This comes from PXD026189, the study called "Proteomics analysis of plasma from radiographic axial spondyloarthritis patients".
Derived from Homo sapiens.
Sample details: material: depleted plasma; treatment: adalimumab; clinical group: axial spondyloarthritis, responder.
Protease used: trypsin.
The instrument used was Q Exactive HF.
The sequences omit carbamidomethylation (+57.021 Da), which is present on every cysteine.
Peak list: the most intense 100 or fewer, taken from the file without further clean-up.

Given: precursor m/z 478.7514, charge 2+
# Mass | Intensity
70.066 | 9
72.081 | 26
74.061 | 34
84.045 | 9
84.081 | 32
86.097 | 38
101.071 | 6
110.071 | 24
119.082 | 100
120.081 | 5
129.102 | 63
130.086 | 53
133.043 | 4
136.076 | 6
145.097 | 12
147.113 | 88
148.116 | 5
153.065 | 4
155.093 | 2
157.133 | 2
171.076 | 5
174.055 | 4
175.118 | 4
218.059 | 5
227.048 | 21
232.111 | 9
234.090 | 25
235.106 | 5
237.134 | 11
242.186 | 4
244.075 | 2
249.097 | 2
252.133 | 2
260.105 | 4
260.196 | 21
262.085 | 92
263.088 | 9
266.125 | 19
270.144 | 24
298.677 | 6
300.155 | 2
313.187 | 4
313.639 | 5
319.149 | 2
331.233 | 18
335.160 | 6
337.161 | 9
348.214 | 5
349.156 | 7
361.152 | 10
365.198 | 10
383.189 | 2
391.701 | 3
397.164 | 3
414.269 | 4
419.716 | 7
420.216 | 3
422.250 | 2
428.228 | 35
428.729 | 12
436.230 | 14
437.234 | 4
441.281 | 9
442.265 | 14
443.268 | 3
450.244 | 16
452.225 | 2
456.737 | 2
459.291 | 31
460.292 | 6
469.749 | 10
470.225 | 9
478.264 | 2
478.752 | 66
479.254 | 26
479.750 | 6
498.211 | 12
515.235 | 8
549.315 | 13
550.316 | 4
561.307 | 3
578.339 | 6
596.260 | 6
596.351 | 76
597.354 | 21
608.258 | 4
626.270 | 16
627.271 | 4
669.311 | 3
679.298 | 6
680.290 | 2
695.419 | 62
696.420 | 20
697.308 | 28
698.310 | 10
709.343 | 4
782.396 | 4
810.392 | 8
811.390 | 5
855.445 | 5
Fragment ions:
147.11: y1
260.20: y2
331.23: y3
459.29: y4
596.35: y5
298.68: y5²⁺
695.42: y6
348.21: y6²⁺
855.45: y7
428.23: y7²⁺
262.09: b2
361.15: b3
498.21: b4
626.27: b5
313.64: b5²⁺
697.31: b6
349.16: b6²⁺
810.39: b7
129.10: y1-H2O
130.09: y1-NH3
242.19: y2-H2O
441.28: y4-H2O
442.27: y4-NH3
419.72: y7-NH3²⁺
244.08: b2-H2O
608.26: b5-H2O
679.30: b6-H2O
74.06: a1
234.09: a2
669.31: a6
782.40: a7
469.75: precursor-H2O²⁺
478.75: precursor²⁺
232.11: internal-CV-CO
237.13: internal-VH
260.11: internal-CV
266.13: internal-HQ
313.19: internal-QAL
337.16: internal-HQA
397.16: internal-CVH
436.23: internal-VHQA
450.24: internal-HQAL
72.08: imm V
84.05: imm Q-NH3
84.08: imm K-NH3
86.10: imm L/I
101.07: imm Q
110.07: imm H
133.04: imm C(cam)
148.12: y1 iso1
263.09: b2 iso1
420.22: y7-NH3²⁺ iso1
428.73: y7²⁺ iso1
437.23: internal-VHQA iso1
443.27: y4-NH3 iso1
460.29: y4 iso1
479.25: precursor²⁺ iso1
597.35: y5 iso1
627.27: b5 iso1
696.42: y6 iso1
698.31: b6 iso1
811.39: b7 iso1
Leading candidate: TCVHQALK [99%]
Backbone bonds with an ion: 7 of 7
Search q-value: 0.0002
Protein: Plasma protease C1 inhibitor (SERPING1, P05155)
Species: Homo sapiens
Precursor neutral mass: 955.488 Da
Cleavage: one end was not made by the enzyme
Order taken from the database: none